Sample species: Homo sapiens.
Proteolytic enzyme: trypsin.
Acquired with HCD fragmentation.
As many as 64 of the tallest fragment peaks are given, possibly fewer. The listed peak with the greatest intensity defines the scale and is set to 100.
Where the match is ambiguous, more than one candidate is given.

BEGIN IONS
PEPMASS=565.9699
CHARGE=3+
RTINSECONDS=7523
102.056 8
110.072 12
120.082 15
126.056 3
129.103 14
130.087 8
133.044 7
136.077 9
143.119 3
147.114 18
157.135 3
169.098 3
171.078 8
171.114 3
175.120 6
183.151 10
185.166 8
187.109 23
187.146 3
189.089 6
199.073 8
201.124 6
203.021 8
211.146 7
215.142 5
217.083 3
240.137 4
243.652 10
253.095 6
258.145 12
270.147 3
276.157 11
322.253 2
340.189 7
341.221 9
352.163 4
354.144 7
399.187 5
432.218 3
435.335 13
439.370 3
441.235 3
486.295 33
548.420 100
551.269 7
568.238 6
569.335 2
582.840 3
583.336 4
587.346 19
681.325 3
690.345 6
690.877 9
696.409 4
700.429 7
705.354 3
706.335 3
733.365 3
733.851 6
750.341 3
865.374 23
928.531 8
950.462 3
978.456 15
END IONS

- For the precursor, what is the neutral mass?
  Subtract 1.00728 from the m/z and multiply the result by 3: 1694.888 Da.

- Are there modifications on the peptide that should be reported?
  Yes. Modification(s): deamidation on N8.

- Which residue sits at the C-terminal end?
  It is lysine (K).

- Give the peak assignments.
  102.056 is a1; 110.072 is imm. H; 129.103 is y1-H2O; 130.087 is y1-NH3; 147.114 is y1; 189.089 is a2; 199.073 is b2-H2O; 217.083 is b2; 243.652 is y4++; 258.145 is y2-H2O; 276.157 is y2; 340.189 is int. PLE; 352.163 is int. DHV; 354.144 is int. TDH; 399.187 is b4-H2O; 441.235 is int. TPLE; 486.295 is y4; 569.335 is y5-H2O; 582.840 is y10++; 583.336 is y10++ isotope; 587.346 is y5; 690.877 is y12++; 700.429 is y6; 750.341 is b7-H2O; 865.374 is b8-H2O; 978.456 is b9-H2O

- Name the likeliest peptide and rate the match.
  ESVTDHVN(+0.98)LITPLEK, 0.99

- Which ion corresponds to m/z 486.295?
  m/z 486.295 is identified as y4, representing the last 4 residues (PLEK), charge 1+.

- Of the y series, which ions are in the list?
  y1, y2, y4, y5, y6, y10 and y12.